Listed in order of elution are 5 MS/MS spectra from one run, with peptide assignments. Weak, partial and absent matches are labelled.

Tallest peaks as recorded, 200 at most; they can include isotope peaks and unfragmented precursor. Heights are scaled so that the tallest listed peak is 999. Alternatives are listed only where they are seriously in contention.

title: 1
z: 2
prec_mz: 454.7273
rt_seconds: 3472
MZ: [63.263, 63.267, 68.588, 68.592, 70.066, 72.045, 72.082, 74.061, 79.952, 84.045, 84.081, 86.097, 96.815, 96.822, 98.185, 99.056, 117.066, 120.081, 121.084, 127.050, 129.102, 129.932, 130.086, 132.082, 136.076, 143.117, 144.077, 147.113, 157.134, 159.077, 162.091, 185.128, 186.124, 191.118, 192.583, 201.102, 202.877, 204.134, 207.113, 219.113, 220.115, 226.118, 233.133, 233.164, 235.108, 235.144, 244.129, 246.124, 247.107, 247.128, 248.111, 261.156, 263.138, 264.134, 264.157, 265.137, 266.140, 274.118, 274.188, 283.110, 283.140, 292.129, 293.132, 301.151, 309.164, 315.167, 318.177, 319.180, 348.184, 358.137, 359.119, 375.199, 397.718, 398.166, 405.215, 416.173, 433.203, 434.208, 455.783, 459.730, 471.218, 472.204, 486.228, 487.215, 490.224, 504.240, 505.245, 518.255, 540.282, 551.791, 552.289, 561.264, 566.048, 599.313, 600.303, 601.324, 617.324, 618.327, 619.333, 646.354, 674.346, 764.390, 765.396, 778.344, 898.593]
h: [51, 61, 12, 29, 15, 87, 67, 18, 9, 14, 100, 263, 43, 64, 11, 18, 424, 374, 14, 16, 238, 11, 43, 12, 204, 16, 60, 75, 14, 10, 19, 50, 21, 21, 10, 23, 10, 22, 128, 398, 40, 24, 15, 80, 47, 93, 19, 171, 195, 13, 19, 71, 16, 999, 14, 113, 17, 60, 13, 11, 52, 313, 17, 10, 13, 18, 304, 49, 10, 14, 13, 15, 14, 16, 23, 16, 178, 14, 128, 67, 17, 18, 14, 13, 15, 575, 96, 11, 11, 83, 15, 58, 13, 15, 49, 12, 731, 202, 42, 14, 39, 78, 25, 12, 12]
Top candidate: unidentified

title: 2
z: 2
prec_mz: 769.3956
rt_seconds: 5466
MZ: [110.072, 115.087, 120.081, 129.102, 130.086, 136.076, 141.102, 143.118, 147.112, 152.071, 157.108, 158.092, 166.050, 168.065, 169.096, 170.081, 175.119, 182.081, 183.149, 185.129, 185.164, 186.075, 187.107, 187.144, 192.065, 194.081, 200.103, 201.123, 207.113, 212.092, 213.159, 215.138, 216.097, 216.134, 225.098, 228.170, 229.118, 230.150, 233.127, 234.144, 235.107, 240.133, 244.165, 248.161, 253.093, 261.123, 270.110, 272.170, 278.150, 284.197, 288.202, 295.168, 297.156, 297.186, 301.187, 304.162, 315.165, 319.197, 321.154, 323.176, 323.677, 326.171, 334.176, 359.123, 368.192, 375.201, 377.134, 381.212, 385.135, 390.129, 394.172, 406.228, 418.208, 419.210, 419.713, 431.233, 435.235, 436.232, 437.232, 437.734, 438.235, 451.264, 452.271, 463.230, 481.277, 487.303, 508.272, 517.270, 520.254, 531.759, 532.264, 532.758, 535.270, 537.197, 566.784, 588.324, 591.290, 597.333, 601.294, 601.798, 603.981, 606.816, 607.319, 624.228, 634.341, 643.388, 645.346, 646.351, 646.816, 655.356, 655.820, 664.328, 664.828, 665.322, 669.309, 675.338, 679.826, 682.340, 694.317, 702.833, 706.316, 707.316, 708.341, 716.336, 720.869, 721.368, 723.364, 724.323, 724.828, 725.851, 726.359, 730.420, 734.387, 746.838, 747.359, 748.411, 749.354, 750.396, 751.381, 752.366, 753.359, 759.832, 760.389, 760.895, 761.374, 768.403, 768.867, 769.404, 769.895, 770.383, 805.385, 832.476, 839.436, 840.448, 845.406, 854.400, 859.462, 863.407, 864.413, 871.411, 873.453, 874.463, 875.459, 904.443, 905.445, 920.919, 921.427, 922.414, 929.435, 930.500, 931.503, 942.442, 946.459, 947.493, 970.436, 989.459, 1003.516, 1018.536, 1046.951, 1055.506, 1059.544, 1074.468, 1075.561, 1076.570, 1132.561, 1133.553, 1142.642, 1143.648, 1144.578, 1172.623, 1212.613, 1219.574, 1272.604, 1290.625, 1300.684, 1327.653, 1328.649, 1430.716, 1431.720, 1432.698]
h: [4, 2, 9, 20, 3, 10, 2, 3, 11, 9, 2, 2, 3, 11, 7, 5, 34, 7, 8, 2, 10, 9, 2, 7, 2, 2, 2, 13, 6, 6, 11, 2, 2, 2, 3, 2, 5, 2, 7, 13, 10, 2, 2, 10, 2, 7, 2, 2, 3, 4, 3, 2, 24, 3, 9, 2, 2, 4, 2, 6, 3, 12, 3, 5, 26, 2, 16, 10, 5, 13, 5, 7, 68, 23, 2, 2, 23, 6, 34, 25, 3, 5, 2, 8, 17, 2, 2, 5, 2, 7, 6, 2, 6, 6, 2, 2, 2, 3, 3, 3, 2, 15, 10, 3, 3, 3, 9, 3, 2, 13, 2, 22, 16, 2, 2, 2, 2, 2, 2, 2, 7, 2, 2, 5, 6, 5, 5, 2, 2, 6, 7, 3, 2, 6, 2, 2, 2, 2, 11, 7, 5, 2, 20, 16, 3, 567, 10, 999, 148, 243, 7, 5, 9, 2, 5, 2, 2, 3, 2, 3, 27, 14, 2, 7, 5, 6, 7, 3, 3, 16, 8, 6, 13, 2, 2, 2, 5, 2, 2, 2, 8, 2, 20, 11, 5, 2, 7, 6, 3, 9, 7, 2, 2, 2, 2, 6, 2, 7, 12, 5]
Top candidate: PIDHGADVVVESATK - near certain, 99%
Mods: none
Theoretical neutral mass: 1536.7784 Da
Precursor mass error: -1.1 ppm
Marked peaks: 147.112 y1, 248.161 y2, 319.197 y3, 406.228 y4, 535.270 y5, 634.341 y6, 832.476 y8, 947.493 y9, 1018.536 y10, 1075.561 y11, 1212.613 y12, 606.816 y12++, 1327.653 y13, 664.328 y13++, 720.869 y14++, 326.171 b3, 463.230 b4, 520.254 b5, 591.290 b6, 706.316 b7, 805.385 b8, 904.443 b9, 1003.516 b10, 1132.561 b11, 566.784 b11++, 1290.625 b13, 129.102 y1-H2O, 130.086 y1-NH3, 230.150 y2-H2O, 301.187 y3-H2O, 655.820 y13-NH3++, 601.294 b12-H2O++, 183.149 a2, 435.235 a4, 760.389 prec-H2O++, 110.072 imm(H), 601.798 b12-H2O++ M+1, 607.319 y12++ M+1, 664.828 y13++ M+1, 707.316 b7 M+1, 721.368 y14++ M+1, 760.895 prec-H2O++ M+1, 905.445 b9 M+1, 1076.570 y11 M+1, 1328.649 y13 M+1

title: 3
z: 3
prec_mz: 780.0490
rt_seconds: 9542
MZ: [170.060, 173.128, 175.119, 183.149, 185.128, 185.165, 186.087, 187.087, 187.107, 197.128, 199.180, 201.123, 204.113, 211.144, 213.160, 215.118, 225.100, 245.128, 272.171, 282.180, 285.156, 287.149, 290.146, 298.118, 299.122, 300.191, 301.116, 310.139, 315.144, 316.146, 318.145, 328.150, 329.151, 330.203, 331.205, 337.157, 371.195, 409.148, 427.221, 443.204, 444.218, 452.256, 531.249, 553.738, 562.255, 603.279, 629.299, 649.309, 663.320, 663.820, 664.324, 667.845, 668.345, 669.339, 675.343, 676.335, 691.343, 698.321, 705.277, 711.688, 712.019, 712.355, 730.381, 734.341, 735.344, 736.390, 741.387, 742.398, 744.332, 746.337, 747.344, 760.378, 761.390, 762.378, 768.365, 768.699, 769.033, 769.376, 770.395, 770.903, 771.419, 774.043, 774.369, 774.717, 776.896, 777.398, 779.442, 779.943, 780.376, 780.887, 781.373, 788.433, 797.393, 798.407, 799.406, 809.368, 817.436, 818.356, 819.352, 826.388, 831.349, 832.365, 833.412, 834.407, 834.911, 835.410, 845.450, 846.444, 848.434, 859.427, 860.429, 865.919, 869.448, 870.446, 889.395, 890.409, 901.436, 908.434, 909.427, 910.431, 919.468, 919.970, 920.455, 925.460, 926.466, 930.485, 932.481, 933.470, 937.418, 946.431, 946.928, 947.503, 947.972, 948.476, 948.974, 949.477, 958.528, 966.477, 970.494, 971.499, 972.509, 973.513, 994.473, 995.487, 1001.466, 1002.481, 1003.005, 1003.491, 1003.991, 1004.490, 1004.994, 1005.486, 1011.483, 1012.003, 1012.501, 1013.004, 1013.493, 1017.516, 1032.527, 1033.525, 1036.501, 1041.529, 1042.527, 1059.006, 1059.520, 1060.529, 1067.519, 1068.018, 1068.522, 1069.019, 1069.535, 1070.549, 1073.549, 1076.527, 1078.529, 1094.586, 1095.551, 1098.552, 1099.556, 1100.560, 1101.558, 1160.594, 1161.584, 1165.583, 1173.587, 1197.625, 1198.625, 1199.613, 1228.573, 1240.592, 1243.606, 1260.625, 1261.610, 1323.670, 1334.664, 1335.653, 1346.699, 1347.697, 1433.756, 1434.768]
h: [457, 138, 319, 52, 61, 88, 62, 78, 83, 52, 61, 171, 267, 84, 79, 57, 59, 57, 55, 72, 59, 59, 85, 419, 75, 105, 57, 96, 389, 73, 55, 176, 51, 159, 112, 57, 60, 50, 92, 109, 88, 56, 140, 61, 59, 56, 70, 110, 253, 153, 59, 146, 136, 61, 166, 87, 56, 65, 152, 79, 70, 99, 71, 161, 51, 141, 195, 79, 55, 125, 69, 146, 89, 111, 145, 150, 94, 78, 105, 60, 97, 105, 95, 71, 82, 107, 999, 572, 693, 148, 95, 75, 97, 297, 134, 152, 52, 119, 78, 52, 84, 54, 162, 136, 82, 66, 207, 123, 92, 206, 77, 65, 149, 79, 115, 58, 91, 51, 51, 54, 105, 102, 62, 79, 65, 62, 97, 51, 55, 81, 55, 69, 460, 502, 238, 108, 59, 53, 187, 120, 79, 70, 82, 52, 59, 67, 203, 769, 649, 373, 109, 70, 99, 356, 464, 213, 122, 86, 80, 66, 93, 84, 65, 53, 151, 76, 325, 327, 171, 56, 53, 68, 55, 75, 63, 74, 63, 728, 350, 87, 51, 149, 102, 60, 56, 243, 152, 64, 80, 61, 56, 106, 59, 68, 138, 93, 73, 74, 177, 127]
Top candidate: WQQGGLDFAHVGATAGPISGPDR as its M+1 isotope - very likely, 90%
Mods: none
Theoretical neutral mass: 2336.1298 Da
Marked peaks: 175.119 y1, 290.146 y2, 444.218 y4, 531.249 y5, 741.387 y7, 371.195 y7++, 798.407 y8, 869.448 y9, 970.494 y10, 1041.529 y11, 1098.552 y12, 1197.625 y13, 667.845 y14++, 776.896 y16++, 919.468 y19++, 947.972 y20++, 1012.003 y21++, 315.144 b2, 443.204 b3, 1003.005 y21-H2O++, 1003.491 y21-NH3++, 1067.519 y22-NH3++, 298.118 b2-NH3, 562.255 b10-NH3++, 287.149 a2, 774.043 prec-NH3+++, 173.128 int. IS-CO, 183.149 int. PI-CO, 186.087 int. QG, 201.123 int. IS, 211.144 int. PI, 299.122 b2-NH3 M+1, 316.146 b2 M+1, 668.345 y14++ M+1, 777.398 y16++ M+1, 799.406 y8 M+1, 870.446 y9 M+1, 919.970 y19++ M+1, 948.476 y20++ M+1, 948.974 y20++ M+2, 949.477 y20++ M+3, 971.499 y10 M+1, 972.509 y10 M+2, 973.513 y10 M+3, 1003.991 y21-NH3++ M+1, 1004.490 y21-NH3++ M+2, 1004.994 y21-NH3++ M+3, 1012.501 y21++ M+1, 1013.004 y21++ M+2, 1042.527 y11 M+1, 1068.018 y22-NH3++ M+1, 1068.522 y22-NH3++ M+2, 1069.019 y22-NH3++ M+3, 1099.556 y12 M+1, 1100.560 y12 M+2, 1101.558 y12 M+3, 1198.625 y13 M+1

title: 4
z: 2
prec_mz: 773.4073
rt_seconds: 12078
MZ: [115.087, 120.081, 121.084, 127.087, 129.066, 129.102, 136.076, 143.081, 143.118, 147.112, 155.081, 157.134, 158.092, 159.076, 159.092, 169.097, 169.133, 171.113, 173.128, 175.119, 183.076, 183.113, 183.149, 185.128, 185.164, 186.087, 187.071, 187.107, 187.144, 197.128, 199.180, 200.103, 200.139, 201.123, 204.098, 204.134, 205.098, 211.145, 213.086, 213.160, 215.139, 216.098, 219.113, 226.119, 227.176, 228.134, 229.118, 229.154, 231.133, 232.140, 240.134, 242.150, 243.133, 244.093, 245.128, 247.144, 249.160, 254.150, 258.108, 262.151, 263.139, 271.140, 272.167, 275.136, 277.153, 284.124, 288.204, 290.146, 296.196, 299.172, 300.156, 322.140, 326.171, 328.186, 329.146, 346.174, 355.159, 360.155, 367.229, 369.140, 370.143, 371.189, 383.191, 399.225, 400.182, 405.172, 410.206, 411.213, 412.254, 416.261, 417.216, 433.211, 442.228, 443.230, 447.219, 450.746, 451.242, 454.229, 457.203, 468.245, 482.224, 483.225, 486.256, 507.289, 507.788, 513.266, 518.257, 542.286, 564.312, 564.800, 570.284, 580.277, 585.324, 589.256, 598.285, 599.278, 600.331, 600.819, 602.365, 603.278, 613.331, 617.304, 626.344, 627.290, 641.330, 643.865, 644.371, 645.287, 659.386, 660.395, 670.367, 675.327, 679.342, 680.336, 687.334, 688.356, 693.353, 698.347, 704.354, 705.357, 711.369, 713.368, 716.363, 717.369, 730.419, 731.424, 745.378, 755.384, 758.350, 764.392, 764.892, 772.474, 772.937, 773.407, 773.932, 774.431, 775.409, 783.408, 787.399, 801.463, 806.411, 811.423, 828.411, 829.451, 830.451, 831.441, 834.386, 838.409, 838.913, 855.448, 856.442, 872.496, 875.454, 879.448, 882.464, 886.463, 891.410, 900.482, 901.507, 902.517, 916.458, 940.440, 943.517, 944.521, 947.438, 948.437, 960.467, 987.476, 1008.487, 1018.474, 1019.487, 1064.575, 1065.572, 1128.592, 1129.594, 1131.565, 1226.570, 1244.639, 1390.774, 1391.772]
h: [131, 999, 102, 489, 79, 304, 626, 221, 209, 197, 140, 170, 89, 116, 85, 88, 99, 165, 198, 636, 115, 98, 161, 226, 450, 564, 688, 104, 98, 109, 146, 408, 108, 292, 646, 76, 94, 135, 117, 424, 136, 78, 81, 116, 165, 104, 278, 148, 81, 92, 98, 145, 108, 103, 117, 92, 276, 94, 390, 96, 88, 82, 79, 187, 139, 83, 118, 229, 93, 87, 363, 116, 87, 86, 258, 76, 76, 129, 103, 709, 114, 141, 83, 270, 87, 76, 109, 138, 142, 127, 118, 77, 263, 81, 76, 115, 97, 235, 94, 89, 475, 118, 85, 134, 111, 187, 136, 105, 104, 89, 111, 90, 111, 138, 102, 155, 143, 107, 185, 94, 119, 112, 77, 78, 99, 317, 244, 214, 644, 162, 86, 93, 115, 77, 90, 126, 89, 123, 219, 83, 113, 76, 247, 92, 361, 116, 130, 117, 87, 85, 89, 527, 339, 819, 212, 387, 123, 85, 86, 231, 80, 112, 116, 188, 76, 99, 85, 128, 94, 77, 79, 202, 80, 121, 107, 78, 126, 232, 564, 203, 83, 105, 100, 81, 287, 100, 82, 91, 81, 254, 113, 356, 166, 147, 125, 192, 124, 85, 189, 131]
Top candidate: LVMDGSLIALDAAAQG as its M+1 isotope - very likely, 90%
Mods: none
Theoretical neutral mass: 1543.7916 Da
Marked peaks: 204.098 y2, 275.136 y3, 346.174 y4, 417.216 y5, 213.160 b2, 603.278 b6, 716.363 b7, 829.451 b8, 900.482 b9, 1128.592 b11, 186.087 y2-H2O, 187.071 y2-NH3, 258.108 y3-NH3, 329.146 y4-NH3, 400.182 y5-NH3, 698.347 b7-H2O, 811.423 b8-H2O, 882.464 b9-H2O, 185.164 a2, 872.496 a9, 764.392 prec-NH3++, 717.369 b7 M+1, 764.892 prec-NH3++ M+1, 830.451 b8 M+1, 1129.594 b11 M+1

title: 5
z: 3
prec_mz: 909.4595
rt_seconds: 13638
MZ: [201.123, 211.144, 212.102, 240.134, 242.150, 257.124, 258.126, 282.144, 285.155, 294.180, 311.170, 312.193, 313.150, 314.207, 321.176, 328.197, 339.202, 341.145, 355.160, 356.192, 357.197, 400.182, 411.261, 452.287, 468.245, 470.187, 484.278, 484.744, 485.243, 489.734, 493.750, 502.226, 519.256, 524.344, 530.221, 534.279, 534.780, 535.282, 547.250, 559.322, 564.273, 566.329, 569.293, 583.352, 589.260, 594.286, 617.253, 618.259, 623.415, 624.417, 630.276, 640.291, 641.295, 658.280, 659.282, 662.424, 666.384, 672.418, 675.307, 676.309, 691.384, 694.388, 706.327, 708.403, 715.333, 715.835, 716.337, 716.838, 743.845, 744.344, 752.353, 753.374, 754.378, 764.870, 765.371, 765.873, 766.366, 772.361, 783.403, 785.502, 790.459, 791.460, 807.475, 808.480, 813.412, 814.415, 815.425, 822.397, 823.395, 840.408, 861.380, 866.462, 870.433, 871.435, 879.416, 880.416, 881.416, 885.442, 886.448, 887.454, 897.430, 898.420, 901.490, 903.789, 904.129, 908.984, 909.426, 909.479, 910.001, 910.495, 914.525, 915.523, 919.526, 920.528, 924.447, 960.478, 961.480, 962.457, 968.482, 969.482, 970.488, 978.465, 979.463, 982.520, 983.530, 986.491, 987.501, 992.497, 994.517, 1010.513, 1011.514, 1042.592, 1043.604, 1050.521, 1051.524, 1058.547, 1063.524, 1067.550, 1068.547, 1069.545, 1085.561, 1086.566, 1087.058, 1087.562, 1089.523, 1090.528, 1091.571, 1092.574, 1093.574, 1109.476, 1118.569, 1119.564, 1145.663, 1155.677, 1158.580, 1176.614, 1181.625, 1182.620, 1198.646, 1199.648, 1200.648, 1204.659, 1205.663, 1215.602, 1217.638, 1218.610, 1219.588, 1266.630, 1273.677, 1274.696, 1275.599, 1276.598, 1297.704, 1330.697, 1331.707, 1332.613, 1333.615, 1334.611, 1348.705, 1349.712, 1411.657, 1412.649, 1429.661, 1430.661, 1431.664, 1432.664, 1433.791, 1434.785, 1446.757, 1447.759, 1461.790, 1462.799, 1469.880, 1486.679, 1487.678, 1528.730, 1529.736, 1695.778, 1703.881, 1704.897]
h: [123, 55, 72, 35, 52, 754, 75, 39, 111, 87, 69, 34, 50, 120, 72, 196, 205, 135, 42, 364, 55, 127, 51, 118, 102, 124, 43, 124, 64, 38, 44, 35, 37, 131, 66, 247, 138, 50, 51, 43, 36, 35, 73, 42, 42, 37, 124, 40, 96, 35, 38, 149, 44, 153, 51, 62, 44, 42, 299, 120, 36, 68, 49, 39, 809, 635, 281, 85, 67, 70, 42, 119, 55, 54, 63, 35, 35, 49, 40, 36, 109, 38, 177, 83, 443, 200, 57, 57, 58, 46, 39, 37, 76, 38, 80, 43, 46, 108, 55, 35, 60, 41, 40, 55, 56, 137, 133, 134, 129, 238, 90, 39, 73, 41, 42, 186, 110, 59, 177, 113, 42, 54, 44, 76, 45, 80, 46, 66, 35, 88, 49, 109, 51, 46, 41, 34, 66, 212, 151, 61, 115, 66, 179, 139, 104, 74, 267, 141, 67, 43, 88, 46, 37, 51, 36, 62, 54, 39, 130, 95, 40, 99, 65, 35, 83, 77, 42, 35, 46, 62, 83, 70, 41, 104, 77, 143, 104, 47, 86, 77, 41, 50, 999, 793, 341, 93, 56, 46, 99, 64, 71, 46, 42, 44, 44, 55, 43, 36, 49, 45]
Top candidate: (+57.02)-GGIDFQPITVLVPGGEEFPFTFSSK - toss-up, 40%; GGID(+57.02)FQPITVLVPGGEEFPFTFSSK - long shot, 5%; anything else - toss-up, 55%
The site of the modification is ambiguous.
Marked peaks (top candidate): 321.176 y3, 468.245 y4, 569.293 y5, 813.412 y7, 960.478 y8, 1089.523 y9, 1332.613 y12, 1429.661 y13, 715.333 y13++, 1528.730 y14, 764.870 y14++, 285.155 b3, 400.182 b4, 547.250 b5, 675.307 b6, 772.361 b7, 885.442 b8, 986.491 b9, 1085.561 b10, 1198.646 b11, 1297.704 b12, 1411.657 y13-H2O, 706.327 y13-H2O++, 658.280 b6-NH3, 968.482 b9-H2O, 1067.550 b10-H2O, 1181.625 b11-NH3, 519.256 a5, 903.789 prec-NH3+++, 201.123 int. TV, 211.144 int. PI, 212.102 int. PGG, 294.180 int. PIT-H2O, 311.170 int. VPGG, 312.193 int. PIT, 314.207 int. ITV, 339.202 int. QPI, 341.145 int. PGGE, 411.261 int. PITV, 470.187 int. PGGEE, 524.344 int. PITVL, 617.253 int. PGGEEF, 623.415 int. PITVLV, 618.259 int. PGGEEF M+1, 624.417 int. PITVLV M+1, 659.282 b6-NH3 M+1, 676.309 b6 M+1, 715.835 y13++ M+1, 716.337 y13++ M+2, 716.838 y13++ M+3, 765.371 y14++ M+1, 765.873 y14++ M+2, 814.415 y7 M+1, 815.425 y7 M+2, 886.448 b8 M+1, 887.454 b8 M+2, 904.129 prec-NH3+++ M+1, 961.480 y8 M+1, 969.482 b9-H2O M+1, 970.488 b9-H2O M+2, 987.501 b9 M+1, 1068.547 b10-H2O M+1, 1069.545 b10-H2O M+2, 1086.566 b10 M+1, 1090.528 y9 M+1, 1182.620 b11-NH3 M+1, 1199.648 b11 M+1, 1200.648 b11 M+2, 1333.615 y12 M+1, 1334.611 y12 M+2, 1412.649 y13-H2O M+1, 1430.661 y13 M+1, 1431.664 y13 M+2, 1432.664 y13 M+3, 1529.736 y14 M+1

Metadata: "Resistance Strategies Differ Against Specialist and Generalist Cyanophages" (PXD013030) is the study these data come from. The sample: organism: Synechococcus; treatment: uninfected. Digestion protease: trypsin. Instrument = Q Exactive; fragmentation = HCD.